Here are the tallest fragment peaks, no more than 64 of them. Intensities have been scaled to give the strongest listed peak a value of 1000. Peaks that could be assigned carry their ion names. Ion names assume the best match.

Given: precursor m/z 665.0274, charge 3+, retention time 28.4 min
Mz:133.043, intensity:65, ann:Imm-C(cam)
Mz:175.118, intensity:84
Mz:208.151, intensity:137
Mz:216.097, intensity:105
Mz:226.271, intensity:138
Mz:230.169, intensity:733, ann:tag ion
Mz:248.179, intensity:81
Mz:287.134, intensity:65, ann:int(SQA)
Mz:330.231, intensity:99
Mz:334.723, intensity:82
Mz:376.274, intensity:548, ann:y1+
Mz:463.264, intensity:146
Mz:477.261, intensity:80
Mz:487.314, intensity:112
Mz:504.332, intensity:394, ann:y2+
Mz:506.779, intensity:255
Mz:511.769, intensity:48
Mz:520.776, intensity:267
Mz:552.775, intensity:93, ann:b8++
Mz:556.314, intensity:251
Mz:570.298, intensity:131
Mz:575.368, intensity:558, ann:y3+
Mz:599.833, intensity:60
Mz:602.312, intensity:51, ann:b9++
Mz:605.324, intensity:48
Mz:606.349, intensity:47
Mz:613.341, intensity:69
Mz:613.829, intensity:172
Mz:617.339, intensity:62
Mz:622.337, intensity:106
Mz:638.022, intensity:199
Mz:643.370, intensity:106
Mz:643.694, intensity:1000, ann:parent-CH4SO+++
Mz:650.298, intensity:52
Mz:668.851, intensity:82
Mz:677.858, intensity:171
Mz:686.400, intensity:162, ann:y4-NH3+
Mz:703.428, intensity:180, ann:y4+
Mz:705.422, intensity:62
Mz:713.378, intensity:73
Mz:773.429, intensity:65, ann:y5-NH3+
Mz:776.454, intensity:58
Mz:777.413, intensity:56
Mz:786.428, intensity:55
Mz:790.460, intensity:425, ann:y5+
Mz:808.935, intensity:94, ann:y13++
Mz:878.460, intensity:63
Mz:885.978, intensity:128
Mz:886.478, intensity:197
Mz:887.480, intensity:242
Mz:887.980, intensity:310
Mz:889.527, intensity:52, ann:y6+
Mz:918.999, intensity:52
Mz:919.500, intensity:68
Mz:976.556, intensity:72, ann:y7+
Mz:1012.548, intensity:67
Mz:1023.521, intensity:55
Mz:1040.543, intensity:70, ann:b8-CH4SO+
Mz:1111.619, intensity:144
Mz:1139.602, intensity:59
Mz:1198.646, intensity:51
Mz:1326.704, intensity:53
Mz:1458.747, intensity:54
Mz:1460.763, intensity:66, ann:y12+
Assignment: [TMT6plex]-M[Oxidation]RPGVAC[Carbamidomethyl]SVSQAQK[TMT6plex], near certain
Mods: a TMT 6/10/11-plex tag on the N-terminus, oxidation on M1, carbamidomethylation on C7 and a TMT 6/10/11-plex tag on K14; Formula: C77[13C]8H147N23[15N]2O25S2; Calculated monoisotopic mass: 1992.0650 Da; Precursor error: -2.3 ppm; Explained intensity: 48%; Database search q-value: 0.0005; Species: Homo sapiens; Neutral mass: 1992.060 Da; Residues the ladder does not order: P3-C7

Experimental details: The sample originates from Homo sapiens. Conditions of this sample: strain: SaOS-2; material: osteosarcoma cells; tmt mix: MST4 overexpression and empty vector control, three replicates each. The proteins were cleaved with trypsin. MS instrument: Orbitrap Fusion | fragmentation: HCD.